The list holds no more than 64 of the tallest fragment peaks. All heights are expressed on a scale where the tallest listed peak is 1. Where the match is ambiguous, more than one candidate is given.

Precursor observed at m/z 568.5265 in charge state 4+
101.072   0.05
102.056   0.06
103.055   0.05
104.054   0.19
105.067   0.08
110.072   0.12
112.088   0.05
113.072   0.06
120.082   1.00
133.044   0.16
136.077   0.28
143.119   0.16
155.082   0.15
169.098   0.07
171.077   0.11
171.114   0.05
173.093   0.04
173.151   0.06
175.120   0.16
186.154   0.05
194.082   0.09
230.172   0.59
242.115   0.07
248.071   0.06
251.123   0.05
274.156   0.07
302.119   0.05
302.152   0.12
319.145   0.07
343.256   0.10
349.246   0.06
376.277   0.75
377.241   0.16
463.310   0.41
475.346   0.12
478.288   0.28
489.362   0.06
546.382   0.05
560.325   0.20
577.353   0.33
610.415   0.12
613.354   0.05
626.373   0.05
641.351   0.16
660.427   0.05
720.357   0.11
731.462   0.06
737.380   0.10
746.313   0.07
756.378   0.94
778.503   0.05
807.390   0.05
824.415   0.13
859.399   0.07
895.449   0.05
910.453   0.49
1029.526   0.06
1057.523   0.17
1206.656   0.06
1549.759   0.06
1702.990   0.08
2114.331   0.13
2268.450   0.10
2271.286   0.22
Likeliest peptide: [TMT6plex]-FTYDPGFMSTASC[Carbamidomethyl]NSK[TMT6plex]
Estimated confidence: confident, 99%
Mods: a TMT 6/10/11-plex tag on the N-terminus, carbamidomethylation on C13 and a TMT 6/10/11-plex tag on K16; Chemical formula: C94[13C]8H153N21[15N]2O31S2; Explained intensity: 71%; Backbone bonds with an ion: 12 of 15; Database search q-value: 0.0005; Order not shown by the fragments: P5-G6, M8-T10
Peak labels: 104.05 (imm(M)); 120.08 (imm(F)); 133.04 (imm(C(cam))); 136.08 (imm(Y)); 155.08 (internal-PG); 173.09 (internal-TA); 230.17 (tag ion); 248.07 (internal-SC[Carbamidomethyl]); 302.15 (internal-PGF); 349.25 (a1+); 376.28 (y1+); 377.24 (b1+); 463.31 (y2+); 478.29 (b2+); 560.33 (y3-NH3+); 577.35 (y3+); 613.35 (a3+); 641.35 (b3+); 720.36 (y4-NH3+); 737.38 (y4+); 756.38 (b4+); 807.39 (y5-NH3+); 824.42 (y5+); 895.45 (y6+); 910.45 (b6+); 1029.53 (a7+); 1057.52 (b7+)

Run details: Sample species: Cupriavidus necator H16. Experimental condition: strain: H16; material: cells. Cleavage enzyme: trypsin. Instrument: Q Exactive. Peaks come from MaxQuant's processed lists, in which most multiply charged fragments are given as 1+.